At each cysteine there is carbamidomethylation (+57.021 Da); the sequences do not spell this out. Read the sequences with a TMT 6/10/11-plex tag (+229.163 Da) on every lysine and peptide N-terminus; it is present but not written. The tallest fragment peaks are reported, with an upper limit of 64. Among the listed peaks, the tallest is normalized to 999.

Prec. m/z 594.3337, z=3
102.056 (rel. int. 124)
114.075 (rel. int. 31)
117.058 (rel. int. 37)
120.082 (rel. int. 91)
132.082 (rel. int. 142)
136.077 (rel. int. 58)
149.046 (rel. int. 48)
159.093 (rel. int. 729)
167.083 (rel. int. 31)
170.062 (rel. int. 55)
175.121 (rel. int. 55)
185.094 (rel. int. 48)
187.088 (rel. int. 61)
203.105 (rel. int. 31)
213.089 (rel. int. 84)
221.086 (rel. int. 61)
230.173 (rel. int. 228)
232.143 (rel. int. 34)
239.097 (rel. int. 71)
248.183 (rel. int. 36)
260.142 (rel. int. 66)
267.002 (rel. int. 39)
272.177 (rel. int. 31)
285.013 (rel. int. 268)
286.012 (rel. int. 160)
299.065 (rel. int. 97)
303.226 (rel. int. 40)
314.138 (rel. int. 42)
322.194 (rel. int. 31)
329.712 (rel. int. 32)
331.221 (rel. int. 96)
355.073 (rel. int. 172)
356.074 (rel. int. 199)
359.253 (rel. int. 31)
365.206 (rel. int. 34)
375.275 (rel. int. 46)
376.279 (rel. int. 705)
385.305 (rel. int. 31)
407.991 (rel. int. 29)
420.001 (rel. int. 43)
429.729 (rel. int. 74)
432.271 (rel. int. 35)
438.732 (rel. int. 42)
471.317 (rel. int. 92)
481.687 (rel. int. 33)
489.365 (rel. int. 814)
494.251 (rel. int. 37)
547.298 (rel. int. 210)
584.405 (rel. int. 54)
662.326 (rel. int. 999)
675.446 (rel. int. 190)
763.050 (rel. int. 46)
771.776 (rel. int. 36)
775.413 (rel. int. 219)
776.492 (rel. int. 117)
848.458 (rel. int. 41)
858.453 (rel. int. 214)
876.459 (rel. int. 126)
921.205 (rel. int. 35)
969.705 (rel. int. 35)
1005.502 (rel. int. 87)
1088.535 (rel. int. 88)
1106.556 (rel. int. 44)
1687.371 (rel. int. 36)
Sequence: TTDDLTETWLK (secure, 99%)
Chemical formula: C74[13C]8H131N15[15N]2O26
Share of listed intensity explained: 64%
Bonds covered: 10 of 10
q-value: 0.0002
Protein match: Glia maturation factor gamma (Gmfg, Q9ERL7)
Observed mass: 1779.979 Da
Labelled peaks:
- 102.056: Imm-E
- 159.093: Imm-W
- 230.173: cleaved tag
- 303.226: a1
- 329.712: y3-17^2+
- 331.221: b1
- 359.253: y1-17
- 376.279: y1
- 432.271: b2
- 489.365: y2
- 547.298: b3
- 662.326: b4
- 675.446: y3
- 775.413: b5
- 776.492: y4
- 858.453: b6-18
- 876.459: b6
- 1005.502: b7
- 1088.535: b8-18
- 1106.556: b8

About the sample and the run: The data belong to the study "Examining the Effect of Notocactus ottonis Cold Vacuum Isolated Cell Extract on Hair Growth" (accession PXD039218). Conditions of this sample: organism: Mus musculus; material: skin; treatment: vehicle (propylene glycol, ethanol, water); time: 1 week; fraction: 4. Protease used: trypsin. MS/MS on Q Exactive, fragmentation by HCD.